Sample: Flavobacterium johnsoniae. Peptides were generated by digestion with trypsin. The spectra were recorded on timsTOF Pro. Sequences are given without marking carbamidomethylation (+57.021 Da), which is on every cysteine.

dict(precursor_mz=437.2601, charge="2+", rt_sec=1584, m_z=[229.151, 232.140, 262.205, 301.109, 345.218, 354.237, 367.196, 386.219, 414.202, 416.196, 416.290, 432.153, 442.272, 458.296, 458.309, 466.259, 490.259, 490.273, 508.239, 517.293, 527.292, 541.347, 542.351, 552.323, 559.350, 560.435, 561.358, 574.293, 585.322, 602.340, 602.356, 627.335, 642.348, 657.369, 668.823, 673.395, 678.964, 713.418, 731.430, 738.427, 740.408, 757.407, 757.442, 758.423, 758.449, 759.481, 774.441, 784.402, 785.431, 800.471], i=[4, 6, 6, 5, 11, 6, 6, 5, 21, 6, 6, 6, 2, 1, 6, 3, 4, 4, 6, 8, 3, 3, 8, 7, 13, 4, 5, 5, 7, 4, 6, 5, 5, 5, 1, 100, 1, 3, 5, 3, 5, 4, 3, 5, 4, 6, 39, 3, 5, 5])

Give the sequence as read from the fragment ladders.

The precursor ion at m/z 437.2601 carries charge 2+, so its neutral mass is 872.506 Da.

y series (read from the C-terminus; start 19.018, water plus a proton):
y2 232.140: +213.122 = perhaps G + R, or N + V (order unknown)
y3 345.218: +113.078 = L/I
y4 458.309: +113.091 = L/I
y5 559.350: +101.041 = T
y6 673.395: +114.045 = N
y7 774.441: +101.046 = T
From the end of the y ladder to the whole peptide (MH+): 99.07 = V

Putting the steps together: VTNTLL[gap 213.122]. This is not a full sequence. Any L could be I.

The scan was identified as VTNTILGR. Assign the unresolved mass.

213.122 Da is GR, whose residues add up to 213.123.
Whole peptide: calculated 872.508 Da, measured 872.506.

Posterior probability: 99%
Peak identities:
232.140,y2
345.218,y3
458.309,y4
559.350,y5
673.395,y6
774.441,y7
541.347,y5-H2O
757.407,y7-NH3